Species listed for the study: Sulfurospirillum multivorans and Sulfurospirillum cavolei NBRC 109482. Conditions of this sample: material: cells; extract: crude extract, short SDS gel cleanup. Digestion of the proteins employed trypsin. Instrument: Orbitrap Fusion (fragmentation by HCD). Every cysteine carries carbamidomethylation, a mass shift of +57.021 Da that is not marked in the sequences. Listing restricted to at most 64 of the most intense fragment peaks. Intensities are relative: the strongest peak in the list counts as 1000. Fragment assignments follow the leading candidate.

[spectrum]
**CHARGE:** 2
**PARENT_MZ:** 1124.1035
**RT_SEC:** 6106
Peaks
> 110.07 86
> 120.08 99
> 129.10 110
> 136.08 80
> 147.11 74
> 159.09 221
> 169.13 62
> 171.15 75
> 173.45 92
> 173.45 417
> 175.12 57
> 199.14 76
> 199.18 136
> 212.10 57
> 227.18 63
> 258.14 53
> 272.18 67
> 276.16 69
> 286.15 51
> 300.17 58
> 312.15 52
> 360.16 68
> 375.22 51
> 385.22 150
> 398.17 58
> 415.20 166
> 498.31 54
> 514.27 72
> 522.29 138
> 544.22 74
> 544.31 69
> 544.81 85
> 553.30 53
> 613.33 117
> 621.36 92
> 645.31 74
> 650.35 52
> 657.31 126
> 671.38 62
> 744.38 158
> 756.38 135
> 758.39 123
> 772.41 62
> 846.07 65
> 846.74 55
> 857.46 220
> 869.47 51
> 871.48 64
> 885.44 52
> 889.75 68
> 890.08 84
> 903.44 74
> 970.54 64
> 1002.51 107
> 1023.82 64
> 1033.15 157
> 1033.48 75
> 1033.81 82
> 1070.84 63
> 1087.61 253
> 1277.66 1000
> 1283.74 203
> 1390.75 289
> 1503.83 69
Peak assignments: 1277.66 = y(11) | 1390.75 = y(12) | 159.09 = immonium W | 857.46 = b(7) | 415.20 = int. WLD | 744.38 = b(6) | 385.22 = b(3) | 522.29 = y(4) | 199.18 = int. LL-CO | 657.31 = int. PTSEEI | 613.33 = b(5) | 129.10 = y(1)-H2O | 120.08 = immonium F | 621.36 = y(5) | 199.14 = b(2) | 171.15 = a(2) | 544.22 = int. PTSEE | 147.11 = y(1) | 514.27 = int. VWLD | 276.16 = y(2) | 1503.83 = y(13) | 360.16 = int. LDM | 272.18 = int. WL-CO | 970.54 = b(8) | 227.18 = int. LL | 300.17 = int. WL | 498.31 = b(4) | 258.14 = y(2)-H2O | 375.22 = y(3) | 286.15 = int. VW
Plausible peptides:
1. VVWLDMLLPTSEEIVFVEK - 0.99
Modifications: none
Calculated mass: 2246.1908 Da
Error: +0.7 ppm
Explained intensity: 56%
Cleavages seen: 12 of 18
Taxon: Sulfurospirillum multivorans
Neutral mass: 2246.192 Da